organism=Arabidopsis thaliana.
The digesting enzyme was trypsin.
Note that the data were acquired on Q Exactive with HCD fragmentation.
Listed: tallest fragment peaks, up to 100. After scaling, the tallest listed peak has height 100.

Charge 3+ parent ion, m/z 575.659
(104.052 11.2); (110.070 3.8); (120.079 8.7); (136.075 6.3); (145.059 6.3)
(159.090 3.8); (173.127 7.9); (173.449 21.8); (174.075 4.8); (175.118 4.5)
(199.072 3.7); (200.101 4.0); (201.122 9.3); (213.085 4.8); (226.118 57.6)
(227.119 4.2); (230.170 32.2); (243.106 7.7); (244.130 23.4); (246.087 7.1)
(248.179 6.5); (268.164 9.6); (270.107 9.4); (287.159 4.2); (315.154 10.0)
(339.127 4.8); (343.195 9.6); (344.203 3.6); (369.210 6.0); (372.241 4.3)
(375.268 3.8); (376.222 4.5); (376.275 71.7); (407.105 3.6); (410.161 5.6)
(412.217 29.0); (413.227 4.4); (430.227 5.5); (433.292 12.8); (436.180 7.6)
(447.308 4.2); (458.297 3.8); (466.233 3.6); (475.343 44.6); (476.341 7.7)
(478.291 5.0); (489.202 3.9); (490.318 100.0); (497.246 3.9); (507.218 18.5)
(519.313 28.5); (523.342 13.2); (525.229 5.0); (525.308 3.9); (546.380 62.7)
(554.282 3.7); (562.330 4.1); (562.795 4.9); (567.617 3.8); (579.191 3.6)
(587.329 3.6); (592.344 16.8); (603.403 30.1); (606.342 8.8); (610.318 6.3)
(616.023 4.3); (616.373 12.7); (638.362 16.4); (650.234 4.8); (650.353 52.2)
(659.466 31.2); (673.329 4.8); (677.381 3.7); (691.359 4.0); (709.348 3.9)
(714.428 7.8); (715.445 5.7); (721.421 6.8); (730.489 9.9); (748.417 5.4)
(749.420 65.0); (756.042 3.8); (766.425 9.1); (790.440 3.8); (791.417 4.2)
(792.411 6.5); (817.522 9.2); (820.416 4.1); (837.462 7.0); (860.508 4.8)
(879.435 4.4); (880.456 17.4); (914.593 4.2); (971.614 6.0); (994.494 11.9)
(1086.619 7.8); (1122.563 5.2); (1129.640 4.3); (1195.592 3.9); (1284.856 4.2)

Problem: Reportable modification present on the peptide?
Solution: Yes, the peptide has a TMT 6/10/11-plex tag on the N-terminus and a TMT 6/10/11-plex tag on K12.

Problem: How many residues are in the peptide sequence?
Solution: 12 residues in total.

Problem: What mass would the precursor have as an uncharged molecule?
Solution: Computed: 1723.955 Da. Method: (m/z − 1.00728) × 3.

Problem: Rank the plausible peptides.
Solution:
#1 (+229.16)-AAFMVMNQLGGK(+229.16) [confident, 99%]

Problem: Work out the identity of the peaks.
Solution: y1 376.275, y2 433.292, y3 490.318, y4 603.403, b2 372.241, b3 519.313, b4 650.353, b5 749.420, b6 880.456, b8 1122.563, y5-NH3 714.428, a5 721.421, M immonium 104.052, F immonium 120.079, tag ion 230.170

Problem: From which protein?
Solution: Protein transport protein SEC24 A (SEC24A, Q9SFU0), residues 564 to 575 (other genes whose proteins hold it: 1).

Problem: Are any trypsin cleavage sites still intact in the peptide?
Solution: It has none.